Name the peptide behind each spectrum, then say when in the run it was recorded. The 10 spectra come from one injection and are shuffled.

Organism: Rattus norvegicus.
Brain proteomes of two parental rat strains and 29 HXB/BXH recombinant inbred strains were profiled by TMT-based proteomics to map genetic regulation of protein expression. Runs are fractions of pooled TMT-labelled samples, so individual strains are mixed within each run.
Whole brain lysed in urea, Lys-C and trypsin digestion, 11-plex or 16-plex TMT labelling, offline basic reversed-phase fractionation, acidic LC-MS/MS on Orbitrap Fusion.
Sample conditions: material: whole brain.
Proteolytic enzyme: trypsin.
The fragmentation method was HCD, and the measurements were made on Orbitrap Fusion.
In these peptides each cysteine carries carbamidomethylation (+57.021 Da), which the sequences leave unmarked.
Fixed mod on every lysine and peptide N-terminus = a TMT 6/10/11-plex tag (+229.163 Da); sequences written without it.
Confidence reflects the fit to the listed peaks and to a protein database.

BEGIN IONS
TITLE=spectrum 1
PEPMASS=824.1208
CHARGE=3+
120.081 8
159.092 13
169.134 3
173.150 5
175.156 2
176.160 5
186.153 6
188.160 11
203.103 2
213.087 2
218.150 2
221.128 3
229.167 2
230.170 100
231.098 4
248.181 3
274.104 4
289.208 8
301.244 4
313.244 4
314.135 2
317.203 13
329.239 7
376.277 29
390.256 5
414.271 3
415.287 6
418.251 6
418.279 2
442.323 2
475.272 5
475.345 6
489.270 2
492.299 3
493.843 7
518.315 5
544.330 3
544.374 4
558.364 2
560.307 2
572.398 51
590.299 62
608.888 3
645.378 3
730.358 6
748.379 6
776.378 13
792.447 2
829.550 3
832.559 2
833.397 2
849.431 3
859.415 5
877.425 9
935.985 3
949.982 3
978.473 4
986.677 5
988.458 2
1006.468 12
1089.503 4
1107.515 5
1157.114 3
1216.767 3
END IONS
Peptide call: STGDWTETFTEGKPVK [confident]
Peak assignments: tag ion 230.170, b4 590.299, y3 572.398, y1 376.277, imm W 159.092, b5 776.378, b1 317.203, b7 1006.468, b6 877.425, imm F 120.081, a1 289.208, y5++ 493.843, y2 475.345, b2 418.251, int. GK 415.287, a5 748.379, b8 1107.515, b3 475.272, y5 986.677, a2 390.256, b6-H2O 859.415, a7 978.473, b8-H2O 1089.503, int. TGD 274.104, int. TE 231.098, int. EGK 544.330, b13++ 949.982, y7 1216.767, a6 849.431, int. TEGK 645.378, y7++ 608.888, int. TE-H2O 213.087, y6++ 558.364, int. TE-CO 203.103, b7-H2O 988.458
RT (min): 39.2

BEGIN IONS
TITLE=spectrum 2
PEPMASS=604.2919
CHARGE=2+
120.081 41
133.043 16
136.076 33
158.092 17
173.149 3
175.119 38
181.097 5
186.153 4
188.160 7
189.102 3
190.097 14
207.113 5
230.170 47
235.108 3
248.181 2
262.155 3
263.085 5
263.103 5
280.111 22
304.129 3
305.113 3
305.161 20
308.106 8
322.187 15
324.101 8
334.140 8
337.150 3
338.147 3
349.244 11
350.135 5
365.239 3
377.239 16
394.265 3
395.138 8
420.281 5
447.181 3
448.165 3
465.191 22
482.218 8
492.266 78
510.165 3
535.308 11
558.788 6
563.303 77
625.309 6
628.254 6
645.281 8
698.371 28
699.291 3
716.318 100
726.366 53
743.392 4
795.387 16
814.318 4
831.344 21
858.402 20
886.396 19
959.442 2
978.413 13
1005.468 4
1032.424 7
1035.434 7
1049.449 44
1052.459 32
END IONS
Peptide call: FDAYCFR [confident]
Peak assignments: y5 716.318, b2 492.266, b3 563.303, b4 726.366, tag ion 230.170, imm F 120.081, y1 175.119, imm Y 136.076, a4 698.371, int. CF-CO 280.111, y3-NH3 465.191, y6 831.344, y2-NH3 305.161, a5 858.402, b5 886.396, y1-NH3 158.092, imm C(cam) 133.043, b1 377.239, y2 322.187, a1 349.244, a3 535.308, y3 482.218, y4 645.281, int. AYC 395.138, int. CF 308.106, int. YC 324.101, y4-NH3 628.254, int. DAY 350.135, int. AY-CO 207.113, y6-NH3 814.318, y5-NH3 699.291, int. AY 235.108, int. DAYC 510.165
RT (min): 35.7

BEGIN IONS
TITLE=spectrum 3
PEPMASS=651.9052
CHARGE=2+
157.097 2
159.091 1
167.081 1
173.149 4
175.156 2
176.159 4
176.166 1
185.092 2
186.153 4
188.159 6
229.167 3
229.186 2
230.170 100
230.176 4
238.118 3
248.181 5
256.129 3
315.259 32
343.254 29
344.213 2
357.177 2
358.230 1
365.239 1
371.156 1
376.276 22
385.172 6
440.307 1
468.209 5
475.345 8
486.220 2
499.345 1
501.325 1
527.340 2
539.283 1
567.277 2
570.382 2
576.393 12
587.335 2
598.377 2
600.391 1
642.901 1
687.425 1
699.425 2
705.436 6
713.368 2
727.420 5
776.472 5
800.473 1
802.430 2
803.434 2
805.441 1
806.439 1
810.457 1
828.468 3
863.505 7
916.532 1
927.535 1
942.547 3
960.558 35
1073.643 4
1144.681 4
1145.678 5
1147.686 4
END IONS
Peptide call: LPSAETVK [confident]
Peak assignments: tag ion 230.170, y7 960.558, a1 315.259, b1 343.254, y1 376.276, y3 576.393, y2 475.345, y6 863.505, int. PSAE 385.172, y4 705.436, y5 776.472, b5 727.420, y7-H2O 942.547, b6 828.468, int. PSA-H2O 238.118, int. PSA 256.129, b4 598.377, b3 527.340, int. PSAET 486.220, int. PS 185.092, a5 699.425, int. PS-CO 157.097, y4-H2O++ 344.213, a4 570.382, a3 499.345, a6 800.473, b7 927.535, int. PS-H2O 167.081, y4-H2O 687.425, b6-H2O 810.457, b2 440.307, precursor-H2O++ 642.901
RT (min): 27.1

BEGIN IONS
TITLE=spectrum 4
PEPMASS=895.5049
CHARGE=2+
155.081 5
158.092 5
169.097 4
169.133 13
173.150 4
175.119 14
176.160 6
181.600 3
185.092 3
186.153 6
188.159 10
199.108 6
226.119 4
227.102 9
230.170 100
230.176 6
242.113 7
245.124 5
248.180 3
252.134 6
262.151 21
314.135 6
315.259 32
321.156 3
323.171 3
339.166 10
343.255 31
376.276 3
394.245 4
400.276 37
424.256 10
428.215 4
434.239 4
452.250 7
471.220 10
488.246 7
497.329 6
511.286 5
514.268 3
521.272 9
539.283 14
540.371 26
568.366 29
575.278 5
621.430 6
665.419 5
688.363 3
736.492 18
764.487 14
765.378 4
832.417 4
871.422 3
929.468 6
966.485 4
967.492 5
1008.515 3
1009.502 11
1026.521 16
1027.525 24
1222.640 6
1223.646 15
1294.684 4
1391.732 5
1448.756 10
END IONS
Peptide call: LGPAPVPPGSLSPESR [confident]
Peak assignments: tag ion 230.170, b2 400.276, a1 315.259, b1 343.255, b4 568.366, a4 540.371, y2 262.151, a6 736.492, y10 1026.521, y1 175.119, b6 764.487, int. PPGSLS 539.283, y10-NH3 1009.502, y4-NH3 471.220, int. PPGS 339.166, int. PE 227.102, y4 488.246, int. PGS 242.113, int. PPGSL 452.250, y9 929.468, int. SPE 314.135, int. PE-CO 199.108, int. PPG 252.134, y12 1222.640, b3 497.329, y1-NH3 158.092, y5 575.278, int. GP 155.081, y2-NH3 245.124, b5 665.419, int. GPA 226.119, int. PA 169.097, y8 832.417, int. SP 185.092, y6 688.363, int. GPAP 323.171, y10-H2O 1008.515
RT (min): 33.9

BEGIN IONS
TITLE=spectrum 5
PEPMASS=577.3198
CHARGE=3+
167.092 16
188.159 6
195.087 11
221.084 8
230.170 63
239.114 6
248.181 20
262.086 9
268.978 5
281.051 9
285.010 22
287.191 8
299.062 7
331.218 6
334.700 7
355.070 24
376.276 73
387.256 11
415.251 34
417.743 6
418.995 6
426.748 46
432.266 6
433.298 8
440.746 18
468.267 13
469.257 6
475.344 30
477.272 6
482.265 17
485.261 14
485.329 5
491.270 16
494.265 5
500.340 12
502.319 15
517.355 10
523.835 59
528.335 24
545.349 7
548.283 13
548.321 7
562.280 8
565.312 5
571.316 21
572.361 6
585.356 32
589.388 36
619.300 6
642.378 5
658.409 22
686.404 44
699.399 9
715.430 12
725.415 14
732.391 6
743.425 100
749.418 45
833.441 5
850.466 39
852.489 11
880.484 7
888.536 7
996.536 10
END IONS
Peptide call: GQLGTGHTCNVK [confident]
Peak assignments: b6 743.425, y1 376.276, tag ion 230.170, y4 749.418, b5 686.404, y5 850.466, y3 589.388, b2 415.251, b4 585.356, y2 475.344, b3 528.335, a5 658.409, precursor-H2O+++ 571.316, b7++ 440.746, b8-H2O++ 482.265, int. GH-CO 167.092, b8++ 491.270, b6-H2O 725.415, y6-H2O++ 485.261, a6 715.430, a3 500.340, a7 852.489, int. GH 195.087, a2 387.256, int. TC 262.086, b1 287.191, b9-H2O++ 562.280, b7 880.484, y3-NH3 572.361, y4-NH3 732.391, b10-H2O++ 619.300, int. HT 239.114, y6++ 494.265, y5-NH3 833.441
RT (min): 14.8

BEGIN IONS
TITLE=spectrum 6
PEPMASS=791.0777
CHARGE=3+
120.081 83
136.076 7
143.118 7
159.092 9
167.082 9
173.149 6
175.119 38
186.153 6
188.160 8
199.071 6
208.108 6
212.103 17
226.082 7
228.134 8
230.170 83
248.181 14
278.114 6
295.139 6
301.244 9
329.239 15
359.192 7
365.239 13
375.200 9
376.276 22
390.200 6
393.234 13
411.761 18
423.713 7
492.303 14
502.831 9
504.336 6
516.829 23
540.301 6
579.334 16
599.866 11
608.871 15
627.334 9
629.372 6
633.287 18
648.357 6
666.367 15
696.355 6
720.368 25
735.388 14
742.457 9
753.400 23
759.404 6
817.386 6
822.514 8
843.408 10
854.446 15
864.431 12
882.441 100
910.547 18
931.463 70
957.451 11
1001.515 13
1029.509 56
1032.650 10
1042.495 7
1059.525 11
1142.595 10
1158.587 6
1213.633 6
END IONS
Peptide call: VYSSSEFLAVQPNPTFAER [confident]
Peak assignments: b6 882.441, tag ion 230.170, imm F 120.081, y8 931.463, b7 1029.509, y1 175.119, y6 720.368, b5 753.400, int. PN 212.103, b3 579.334, b4 666.367, b1 329.239, a6 854.446, b2 492.303, b5-H2O 735.388, a7 1001.515, b6-H2O 864.431, y9 1059.525, b8 1142.595, a1 301.244, y3 375.200, int. VQ 228.134, imm Y 136.076, y9-NH3 1042.495, y10 1158.587, int. EFL 390.200, b4-H2O 648.357, b9 1213.633, y7-NH3 817.386
RT (min): 46.5

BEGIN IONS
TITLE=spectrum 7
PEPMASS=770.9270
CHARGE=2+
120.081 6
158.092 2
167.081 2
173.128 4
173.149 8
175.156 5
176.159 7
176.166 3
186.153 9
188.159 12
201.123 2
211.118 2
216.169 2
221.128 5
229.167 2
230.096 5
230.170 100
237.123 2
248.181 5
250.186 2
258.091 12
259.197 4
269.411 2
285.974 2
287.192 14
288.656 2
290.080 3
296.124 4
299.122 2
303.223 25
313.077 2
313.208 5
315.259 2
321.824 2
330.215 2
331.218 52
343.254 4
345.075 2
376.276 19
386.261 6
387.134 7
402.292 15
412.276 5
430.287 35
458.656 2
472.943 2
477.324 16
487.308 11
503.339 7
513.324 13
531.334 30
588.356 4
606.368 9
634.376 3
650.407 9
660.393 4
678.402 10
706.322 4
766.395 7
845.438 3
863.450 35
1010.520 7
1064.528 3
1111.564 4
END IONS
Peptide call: TVTFPCETK [confident]
Peak assignments: tag ion 230.170, b1 331.218, y5 863.450, b2 430.287, b3 531.334, a1 303.223, y1 376.276, y2 477.324, a2 402.292, b3-H2O 513.324, int. PC 258.091, b4 678.402, a4 650.407, y3 606.368, a3 503.339, y4 766.395, int. PCE 387.134, y6 1010.520, imm F 120.081, int. PC-CO 230.096, b2-H2O 412.276, y7 1111.564, y3-H2O 588.356, int. VT-CO 173.128, b4-H2O 660.393, b7 1064.528, int. CE 290.080, y5-H2O 845.438, int. VT 201.123
RT (min): 30.3

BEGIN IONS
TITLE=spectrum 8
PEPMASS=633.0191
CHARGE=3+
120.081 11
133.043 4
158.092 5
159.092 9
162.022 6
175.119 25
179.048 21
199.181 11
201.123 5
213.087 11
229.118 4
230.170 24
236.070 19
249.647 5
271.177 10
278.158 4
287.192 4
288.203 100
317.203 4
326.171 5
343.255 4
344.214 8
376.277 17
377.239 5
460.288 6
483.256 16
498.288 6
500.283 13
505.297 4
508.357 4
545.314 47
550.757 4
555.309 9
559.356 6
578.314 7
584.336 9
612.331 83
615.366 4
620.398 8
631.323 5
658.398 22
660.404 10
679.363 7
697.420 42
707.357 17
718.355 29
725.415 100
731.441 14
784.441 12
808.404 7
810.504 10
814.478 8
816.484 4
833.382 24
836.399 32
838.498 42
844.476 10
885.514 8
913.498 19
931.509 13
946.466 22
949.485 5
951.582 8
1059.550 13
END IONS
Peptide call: GGPGGGLIIIDSMPDIR [confident]
Peak assignments: y2 288.203, b7 725.415, b6 612.331, a7 697.420, b8 838.498, y6 718.355, y1 175.119, y7 833.382, tag ion 230.170, y8 946.466, y4-NH3 483.256, y9 1059.550, y4 500.283, int. PD 213.087, a8 810.504, y2-NH3 271.177, a6 584.336, b5 555.309, b9 951.582, b2 344.214, b4 498.288, y1-NH3 158.092, y5 631.323, int. ID-CO 201.123, int. PDI 326.171, b1 287.192, int. ID 229.118
Another precursor seems to contribute: FSNEEIAM(ox)ATVTALR, 3+, precursor 633.33. Ions: y4 460.288, y5 559.356, b3 578.314, y6 660.404, b4 707.357, y7 731.441, b5 836.399, b6 949.485
RT (min): 53.2

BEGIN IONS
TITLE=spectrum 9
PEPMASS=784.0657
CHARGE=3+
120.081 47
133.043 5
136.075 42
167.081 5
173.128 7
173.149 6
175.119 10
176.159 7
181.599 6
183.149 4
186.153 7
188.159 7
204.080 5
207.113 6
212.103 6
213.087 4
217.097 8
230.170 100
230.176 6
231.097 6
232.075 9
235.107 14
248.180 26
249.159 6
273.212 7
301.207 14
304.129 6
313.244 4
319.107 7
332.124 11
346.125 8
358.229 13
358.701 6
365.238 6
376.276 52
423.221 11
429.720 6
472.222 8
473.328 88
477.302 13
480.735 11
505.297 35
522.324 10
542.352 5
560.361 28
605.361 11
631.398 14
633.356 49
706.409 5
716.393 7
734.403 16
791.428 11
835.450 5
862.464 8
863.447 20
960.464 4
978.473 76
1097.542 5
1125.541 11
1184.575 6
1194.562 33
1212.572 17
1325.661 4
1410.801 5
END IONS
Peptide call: AGFQTEDFSLYACASPK [confident]
Peak assignments: tag ion 230.170, y2 473.328, b7 978.473, y1 376.276, b4 633.356, imm F 120.081, imm Y 136.075, b3 505.297, b9-H2O 1194.562, y3 560.361, b6 863.447, b9 1212.572, b5 734.403, int. FS 235.107, b1 301.207, y4 631.398, b2 358.229, a3 477.302, b8 1125.541, y5 791.428, a4 605.361, y6-NH3++ 423.221, int. AC 232.075, int. TED 346.125, int. FS-H2O 217.097, y6 862.464, int. CAS 319.107, a1 273.212, b5-H2O 716.393, a9 1184.575, int. TE 231.097, int. FS-CO 207.113, int. AC-CO 204.080, a6 835.450, y3-H2O 542.352, imm C(cam) 133.043, a8 1097.542, a5 706.409, int. TE-H2O 213.087, b7-H2O 960.464, b10 1325.661
RT (min): 45.7

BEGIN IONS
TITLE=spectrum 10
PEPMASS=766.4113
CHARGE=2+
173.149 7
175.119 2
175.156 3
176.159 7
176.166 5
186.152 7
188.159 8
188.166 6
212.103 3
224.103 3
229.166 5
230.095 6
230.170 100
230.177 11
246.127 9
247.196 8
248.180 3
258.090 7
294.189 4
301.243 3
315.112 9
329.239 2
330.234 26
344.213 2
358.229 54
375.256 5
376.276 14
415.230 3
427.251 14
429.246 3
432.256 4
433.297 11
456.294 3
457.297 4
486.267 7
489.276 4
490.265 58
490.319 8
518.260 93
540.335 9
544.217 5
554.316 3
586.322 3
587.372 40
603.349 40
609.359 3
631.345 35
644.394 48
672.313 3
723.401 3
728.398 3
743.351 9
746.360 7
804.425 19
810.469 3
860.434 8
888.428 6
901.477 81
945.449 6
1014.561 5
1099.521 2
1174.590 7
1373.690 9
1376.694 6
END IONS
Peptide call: QCLPCGPGGK [confident]
Peak assignments: tag ion 230.170, b2 518.260, y7 901.477, a2 490.265, b1 358.229, y5 644.394, y4 587.372, a3 603.349, b3 631.345, a1 330.234, y6 804.425, y1 376.276, y2 433.297, int. PCG 315.112, a5 860.434, y3 490.319, int. PC 258.090, y9 1174.590, int. PC-CO 230.095, b6 945.449, b5 888.428, y8 1014.561, b4 728.398, int. GPG 212.103, b8 1099.521
RT (min): 21.3